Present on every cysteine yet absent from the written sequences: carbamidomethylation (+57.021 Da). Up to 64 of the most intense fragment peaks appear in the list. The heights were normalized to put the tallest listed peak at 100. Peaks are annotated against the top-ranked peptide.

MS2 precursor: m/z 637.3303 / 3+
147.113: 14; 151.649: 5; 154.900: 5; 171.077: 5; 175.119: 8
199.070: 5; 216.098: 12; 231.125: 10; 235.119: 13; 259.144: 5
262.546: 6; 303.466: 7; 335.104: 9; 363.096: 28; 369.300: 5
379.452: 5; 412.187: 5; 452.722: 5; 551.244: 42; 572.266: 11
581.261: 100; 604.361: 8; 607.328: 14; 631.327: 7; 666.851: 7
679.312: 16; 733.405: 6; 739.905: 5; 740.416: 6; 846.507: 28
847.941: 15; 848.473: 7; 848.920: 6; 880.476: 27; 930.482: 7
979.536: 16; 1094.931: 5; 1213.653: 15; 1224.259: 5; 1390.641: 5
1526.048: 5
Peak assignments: {"147.113": "y1", "604.361": "y6", "733.405": "y7", "880.476": "y8", "979.536": "y9", "1213.653": "y11", "607.328": "y11(2+)", "739.905": "y13(2+)", "847.941": "y15(2+)", "216.098": "b2", "666.851": "y12-H2O(2+)", "199.070": "b2-NH3", "679.312": "b6-H2O", "631.327": "parent-H2O(3+)"}
Rank 1: TNTDKHPHVFEGISSLK
Probability correct: 0.99
Chemical formula: C84H132N24O27; Calculated monoisotopic mass: 1908.9694 Da; Mass error: -0.2 ppm; Bonds covered: 8 of 16; Protein's organism: Bacillus atrophaeus; Observed mass: 1908.969 Da

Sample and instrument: Sampled organism(s): Bacillus atrophaeus ATCC 9372. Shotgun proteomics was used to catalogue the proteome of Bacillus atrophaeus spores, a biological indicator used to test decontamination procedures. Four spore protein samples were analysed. Experimental condition: strain: ATCC 9372; material: spores; extract: SDS-PAGE single band, trypsin digest. The proteins underwent trypsin digestion. The measurements were made on Q Exactive HF.